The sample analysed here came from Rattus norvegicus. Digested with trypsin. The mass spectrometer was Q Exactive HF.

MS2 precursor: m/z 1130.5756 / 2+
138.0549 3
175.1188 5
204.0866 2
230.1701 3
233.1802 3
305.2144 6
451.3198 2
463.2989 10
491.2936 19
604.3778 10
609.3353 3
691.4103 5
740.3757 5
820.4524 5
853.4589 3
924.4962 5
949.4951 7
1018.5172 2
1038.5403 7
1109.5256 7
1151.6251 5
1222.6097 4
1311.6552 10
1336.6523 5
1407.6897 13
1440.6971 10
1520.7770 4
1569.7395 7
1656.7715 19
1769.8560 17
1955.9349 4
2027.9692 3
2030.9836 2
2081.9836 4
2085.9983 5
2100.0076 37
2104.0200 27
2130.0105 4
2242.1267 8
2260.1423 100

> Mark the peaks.
2260.14 (precursor), 491.29 (b1), 1656.77 (y14), 1769.86 (y15), 1407.69 (b9), 604.38 (b2), 1311.66 (y11), 463.30 (a1), 1440.70 (y12), 1038.54 (y9), 1109.53 (b6), 949.50 (b5), 1569.74 (y13), 305.21 (cleaved tag), 740.38 (y6), 175.12 (y1), 820.45 (b4), 1336.65 (b8), 924.50 (y8), 1151.63 (y10), 691.41 (b3), 1222.61 (b7), 1520.78 (b10), 609.34 (y5), 853.46 (y7)

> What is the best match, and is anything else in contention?
[TMTpro]-WLSEEC[Carbamidomethyl]INAIMSFVTR
Reliability: 99%